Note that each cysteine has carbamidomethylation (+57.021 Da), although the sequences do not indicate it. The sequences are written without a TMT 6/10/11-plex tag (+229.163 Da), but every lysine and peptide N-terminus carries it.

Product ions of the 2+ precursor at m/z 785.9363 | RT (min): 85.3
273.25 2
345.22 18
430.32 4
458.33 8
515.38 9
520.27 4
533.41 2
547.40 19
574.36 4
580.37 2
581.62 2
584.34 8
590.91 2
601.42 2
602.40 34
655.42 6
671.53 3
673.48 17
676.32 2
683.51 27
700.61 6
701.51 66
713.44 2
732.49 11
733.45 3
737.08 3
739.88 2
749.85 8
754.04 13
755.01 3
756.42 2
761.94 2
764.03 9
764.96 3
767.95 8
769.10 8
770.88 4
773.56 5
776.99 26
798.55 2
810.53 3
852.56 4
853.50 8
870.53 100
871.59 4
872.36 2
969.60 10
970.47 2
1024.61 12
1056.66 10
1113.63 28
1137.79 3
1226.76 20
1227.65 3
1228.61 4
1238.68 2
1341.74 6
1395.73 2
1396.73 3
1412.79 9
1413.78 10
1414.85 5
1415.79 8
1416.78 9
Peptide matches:
1. DLGSVPPELTASR - 0.99
Mods: only the fixed ones | Molecular formula: C65[13C]4H116N17[15N]O23 | Monoisotopic mass: 1569.8565 Da | Error: +1.0 ppm | Explained intensity: 73% | Bond coverage: 10 of 12 | Protein match: Segment polarity protein dishevelled homolog DVL-2 (DVL2, O14641) | Precursor neutral mass: 1569.858 Da | Residues whose order the peaks leave open: P7-E8, A11-S12
Matched peaks:
  547.40 y(5)
  773.56 y(7)
  870.53 y(8)
  969.60 y(9)
  1056.66 y(10)
  1113.63 y(11)
  1226.76 y(12)
  345.22 b(1)
  458.33 b(2)
  515.38 b(3)
  602.40 b(4)
  701.51 b(5)
  798.55 b(6)
  1024.61 b(8)
  1137.79 b(9)
  1238.68 b(10)
  1396.73 b(12)
  756.42 y(7)-NH3
  852.56 y(8)-H2O
  853.50 y(8)-NH3
  584.34 b(4)-H2O
  683.51 b(5)-H2O
  430.32 a(2)
  574.36 a(4)
  673.48 a(5)
  776.99 parent-H2O(2+)
  871.59 y(8) iso1
  970.47 y(9) iso1
  1227.65 y(12) iso1

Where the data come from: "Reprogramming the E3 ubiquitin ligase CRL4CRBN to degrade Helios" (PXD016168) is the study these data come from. The sample was sourced from Homo sapiens. Conditions of this sample: run type: fraction series; strain: Jurkat; material: cells; health: T-cell acute lymphoblastic leukemia cell line; time: 4 hours; tmt channels: vehicle (DMSO) x3, ALV1 1 µM, ALV2 1 µM; fraction: 23. Digestion: trypsin. Measured on Orbitrap Fusion Lumos (CID). Fragment m/z values are accurate only to about 0.5.